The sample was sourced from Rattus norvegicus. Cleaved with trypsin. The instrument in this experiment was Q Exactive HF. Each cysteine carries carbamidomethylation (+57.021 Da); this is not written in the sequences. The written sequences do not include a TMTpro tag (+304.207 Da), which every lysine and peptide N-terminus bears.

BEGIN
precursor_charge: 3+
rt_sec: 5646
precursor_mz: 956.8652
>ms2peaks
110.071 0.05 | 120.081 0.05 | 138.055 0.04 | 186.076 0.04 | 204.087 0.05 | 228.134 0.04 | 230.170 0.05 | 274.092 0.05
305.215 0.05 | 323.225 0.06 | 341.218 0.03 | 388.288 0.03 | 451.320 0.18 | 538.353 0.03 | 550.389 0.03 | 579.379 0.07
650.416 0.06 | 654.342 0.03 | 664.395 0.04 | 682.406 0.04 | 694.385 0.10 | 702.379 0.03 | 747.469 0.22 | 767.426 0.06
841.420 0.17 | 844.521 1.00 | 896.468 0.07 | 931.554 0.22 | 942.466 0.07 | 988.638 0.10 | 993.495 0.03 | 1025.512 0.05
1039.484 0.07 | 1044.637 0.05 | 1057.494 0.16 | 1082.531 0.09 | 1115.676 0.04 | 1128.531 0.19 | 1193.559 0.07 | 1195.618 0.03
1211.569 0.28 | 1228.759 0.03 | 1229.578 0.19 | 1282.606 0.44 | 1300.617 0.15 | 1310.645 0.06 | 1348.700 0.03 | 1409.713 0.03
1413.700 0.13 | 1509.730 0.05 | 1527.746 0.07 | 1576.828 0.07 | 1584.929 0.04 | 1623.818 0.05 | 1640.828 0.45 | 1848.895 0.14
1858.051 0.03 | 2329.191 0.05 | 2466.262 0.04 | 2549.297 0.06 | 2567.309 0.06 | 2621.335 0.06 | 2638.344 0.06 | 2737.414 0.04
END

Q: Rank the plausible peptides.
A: {"GFGGAM(+15.99)TDATALNILALSPPAQK": "99%"}

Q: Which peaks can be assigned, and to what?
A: y5 at 844.521, b14 at 1640.828, b11-H2O at 1282.606, b10-H2O at 1211.569, y6 at 931.554, y4 at 747.469, b9 at 1128.531, b10 at 1229.578, y1 at 451.320, b6 at 841.420, b8 at 1057.494, b11 at 1300.617, b12 at 1413.700, b5 at 694.385, b14-CH4SO at 1576.828, b8-H2O at 1039.484, b7 at 942.466, y2 at 579.379, b13 at 1527.746, y3 at 650.416, y7 at 1044.637, intact tag at 305.215, b13-H2O at 1509.730, imm F at 120.081, y8 at 1115.676, int LN at 228.134, b8-CH4SO at 993.495, y9 at 1228.759, int LNI at 341.218

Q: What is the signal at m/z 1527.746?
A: At m/z 1527.746 the ion is b13, which denotes the first 13 residues (GFGGAMTDATALN), charge 1+.